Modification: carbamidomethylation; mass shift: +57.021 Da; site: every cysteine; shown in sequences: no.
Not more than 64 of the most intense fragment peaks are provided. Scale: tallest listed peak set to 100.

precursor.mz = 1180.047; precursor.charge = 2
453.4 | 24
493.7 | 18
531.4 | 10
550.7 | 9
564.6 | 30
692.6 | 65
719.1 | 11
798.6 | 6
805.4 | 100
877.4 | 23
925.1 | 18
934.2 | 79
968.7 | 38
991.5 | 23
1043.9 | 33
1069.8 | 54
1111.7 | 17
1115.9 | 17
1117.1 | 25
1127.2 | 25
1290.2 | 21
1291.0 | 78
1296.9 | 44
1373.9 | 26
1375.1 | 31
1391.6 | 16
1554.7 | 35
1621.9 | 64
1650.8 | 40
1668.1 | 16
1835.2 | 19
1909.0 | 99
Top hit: (+26.02)-GFFDPNTEENLTYLQLM(+15.99)ER
Probability correct: 0.85
Other contenders: none close
Modified residues: an acetaldehyde adduct on the N-terminus and oxidation on M17 | Calculated monoisotopic mass: 2358.0838 Da | Share of listed intensity explained: 61% | Backbone bonds with an ion: 7 of 18 | Neutral mass: 2358.079 Da
Peak assignments: y4 564.6 | y5 692.6 | b7 or y6 805.4 | y15-H2O^2 925.1 | y15^2 or b8 934.2 | y7 968.7 | y16^2 991.5 | y8 1069.8 | y10 1296.9 | b12-H2O 1373.9 | b12 1391.6 | y12 or b13 1554.7 | b14-NH3 1650.8 | b14 1668.1 | b16 1909.0

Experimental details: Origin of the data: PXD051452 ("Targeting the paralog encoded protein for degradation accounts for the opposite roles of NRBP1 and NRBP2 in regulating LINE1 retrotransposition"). Species: Homo sapiens. Conditions of this sample: strain: MCF-7; material: cells; extract: immunoprecipitate, in-gel trypsin digest. The digesting enzyme was trypsin. Fragment tolerance: 0.5 m/z.